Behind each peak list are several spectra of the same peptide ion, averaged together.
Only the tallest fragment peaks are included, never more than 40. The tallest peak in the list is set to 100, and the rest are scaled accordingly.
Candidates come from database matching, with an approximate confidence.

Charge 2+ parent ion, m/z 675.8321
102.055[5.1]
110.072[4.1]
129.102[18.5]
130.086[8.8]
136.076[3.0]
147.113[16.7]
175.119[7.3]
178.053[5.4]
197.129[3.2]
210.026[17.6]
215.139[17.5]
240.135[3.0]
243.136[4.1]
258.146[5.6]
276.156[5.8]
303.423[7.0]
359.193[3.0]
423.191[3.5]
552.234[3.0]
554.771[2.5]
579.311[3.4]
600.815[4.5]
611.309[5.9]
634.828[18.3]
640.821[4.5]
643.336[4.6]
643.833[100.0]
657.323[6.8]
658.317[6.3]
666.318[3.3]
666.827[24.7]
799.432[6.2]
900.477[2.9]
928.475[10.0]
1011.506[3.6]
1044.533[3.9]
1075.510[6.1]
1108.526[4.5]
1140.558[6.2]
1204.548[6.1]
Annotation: y1 +K (147.113) | y2 +E (276.156) | y3 +M[+15.9949] (423.191) | y4 +E (552.234) | y9 (1108.526) | y9 2+ (554.771) | y10 2+ +I (611.309) | b2 +EI (243.136) | b7 (799.432) | b8 +E (928.475) | b9 +M[+15.9949] (1075.510) | b10 +E (1204.548) | y1-H2O (129.102) | y1-NH3 (130.086) | y2-H2O (258.146) | y3-CH4SO (359.193) | y9-CH4SO (1044.533) | y10-CH4SO 2+ (579.311) | b9-CH4SO (1011.506) | b10-CH4SO (1140.558) | a1 (102.055) | a2 (215.139) | a8 (900.477) | p-CH4SO 2+ (643.833) | p-H2O 2+ (666.827)
Top hit: EISLRAEEM[+15.9949]EK (confidence 99%)
Mods: oxidation on M9; Explained intensity: 74%; Cleavages seen: 6 of 10; Taxon: Escherichia coli

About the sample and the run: Origin (species): Escherichia coli. The method of fragmentation was HCD.